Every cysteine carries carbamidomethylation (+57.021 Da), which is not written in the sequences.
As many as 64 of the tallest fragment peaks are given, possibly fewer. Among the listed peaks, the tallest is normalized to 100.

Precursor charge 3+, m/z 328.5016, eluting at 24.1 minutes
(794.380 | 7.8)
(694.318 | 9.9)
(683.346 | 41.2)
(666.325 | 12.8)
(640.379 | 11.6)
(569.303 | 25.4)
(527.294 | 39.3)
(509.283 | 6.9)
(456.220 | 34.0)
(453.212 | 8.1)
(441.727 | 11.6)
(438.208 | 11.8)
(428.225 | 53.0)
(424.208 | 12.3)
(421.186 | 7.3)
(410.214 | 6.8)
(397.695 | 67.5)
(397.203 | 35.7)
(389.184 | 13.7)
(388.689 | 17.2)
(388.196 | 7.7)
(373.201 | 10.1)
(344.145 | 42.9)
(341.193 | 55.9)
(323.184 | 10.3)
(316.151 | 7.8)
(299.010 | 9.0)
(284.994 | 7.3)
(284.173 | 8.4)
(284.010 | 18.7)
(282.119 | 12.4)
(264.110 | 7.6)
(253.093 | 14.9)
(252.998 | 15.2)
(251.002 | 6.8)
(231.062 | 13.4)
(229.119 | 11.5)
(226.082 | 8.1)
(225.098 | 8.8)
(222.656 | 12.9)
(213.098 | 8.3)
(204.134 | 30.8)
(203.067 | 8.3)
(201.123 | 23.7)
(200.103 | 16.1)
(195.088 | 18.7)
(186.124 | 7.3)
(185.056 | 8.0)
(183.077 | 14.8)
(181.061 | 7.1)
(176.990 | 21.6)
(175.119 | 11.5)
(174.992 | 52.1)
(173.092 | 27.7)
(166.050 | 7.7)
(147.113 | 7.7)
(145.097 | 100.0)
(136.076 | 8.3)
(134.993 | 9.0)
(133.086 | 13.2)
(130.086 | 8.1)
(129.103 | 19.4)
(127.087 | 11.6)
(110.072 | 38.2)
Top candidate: TAQNLDHGK (0.99)
Calculated monoisotopic mass: 982.4832 Da
Error: -0.2 ppm
Share of listed intensity explained: 54%
Observed mass: 982.483 Da
Order not shown by the fragments: none
Peak labels:
a_2+	145.097
y_7-NH3++	397.695
y_3+	341.193
y_6+	683.346
imm. H	110.072
y_7-H2O++	397.203
y_4+	456.220
y_2+	204.134
b_2+	173.092
y_5+	569.303
internal LD-CO	201.123
y_1-H2O+	129.103
internal HG	195.088
internal AQ	200.103
internal DH	253.093
y_6-NH3+	666.325
y_4-H2O+	438.208
y_8++	441.727
internal LD	229.119
y_3-H2O+	323.184
internal DH-CO	225.098
y_1-NH3+	130.086
y_7-NH3+	794.380
y_1+	147.113
y_2-H2O+	186.124

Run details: The specimen is from Homo sapiens. The method of fragmentation was HCD.